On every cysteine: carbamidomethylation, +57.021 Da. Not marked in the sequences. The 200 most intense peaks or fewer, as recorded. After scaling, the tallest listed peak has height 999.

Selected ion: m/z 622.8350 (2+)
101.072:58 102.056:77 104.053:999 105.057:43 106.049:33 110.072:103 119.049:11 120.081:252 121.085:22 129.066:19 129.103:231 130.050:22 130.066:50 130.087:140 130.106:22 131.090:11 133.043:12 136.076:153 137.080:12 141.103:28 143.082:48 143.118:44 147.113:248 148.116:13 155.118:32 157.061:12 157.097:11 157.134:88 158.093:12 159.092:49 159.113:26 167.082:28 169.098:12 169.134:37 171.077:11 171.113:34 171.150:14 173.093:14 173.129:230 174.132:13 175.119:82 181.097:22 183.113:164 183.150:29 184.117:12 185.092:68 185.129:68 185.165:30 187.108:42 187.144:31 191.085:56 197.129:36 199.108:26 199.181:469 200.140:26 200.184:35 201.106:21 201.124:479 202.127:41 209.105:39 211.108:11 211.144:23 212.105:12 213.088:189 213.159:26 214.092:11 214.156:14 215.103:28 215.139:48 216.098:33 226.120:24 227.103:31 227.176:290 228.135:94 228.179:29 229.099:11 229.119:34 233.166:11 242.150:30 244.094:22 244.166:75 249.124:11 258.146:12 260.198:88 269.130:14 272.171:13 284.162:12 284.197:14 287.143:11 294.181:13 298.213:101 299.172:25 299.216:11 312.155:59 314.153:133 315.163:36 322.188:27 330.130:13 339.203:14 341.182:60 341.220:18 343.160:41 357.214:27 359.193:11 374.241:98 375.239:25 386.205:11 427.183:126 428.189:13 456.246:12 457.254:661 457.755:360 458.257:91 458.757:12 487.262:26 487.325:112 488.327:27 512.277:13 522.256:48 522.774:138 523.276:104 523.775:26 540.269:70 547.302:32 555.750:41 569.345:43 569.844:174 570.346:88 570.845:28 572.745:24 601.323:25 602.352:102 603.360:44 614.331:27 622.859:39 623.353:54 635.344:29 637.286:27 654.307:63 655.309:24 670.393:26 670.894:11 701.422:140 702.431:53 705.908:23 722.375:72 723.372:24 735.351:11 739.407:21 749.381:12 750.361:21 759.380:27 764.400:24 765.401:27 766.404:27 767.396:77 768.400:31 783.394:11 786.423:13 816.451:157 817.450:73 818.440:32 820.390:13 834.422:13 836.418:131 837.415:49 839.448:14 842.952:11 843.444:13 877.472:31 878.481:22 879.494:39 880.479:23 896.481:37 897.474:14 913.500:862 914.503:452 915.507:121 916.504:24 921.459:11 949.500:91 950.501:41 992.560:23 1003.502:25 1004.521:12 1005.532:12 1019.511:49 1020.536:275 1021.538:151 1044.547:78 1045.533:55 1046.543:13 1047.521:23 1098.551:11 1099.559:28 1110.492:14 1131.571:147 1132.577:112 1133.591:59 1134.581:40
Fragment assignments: no assignments
Best match: no confident match

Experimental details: The material is from Homo sapiens. The sample: material: cell line; strain: TOV112D. Protease: trypsin. Tandem mass spectra were obtained by HCD.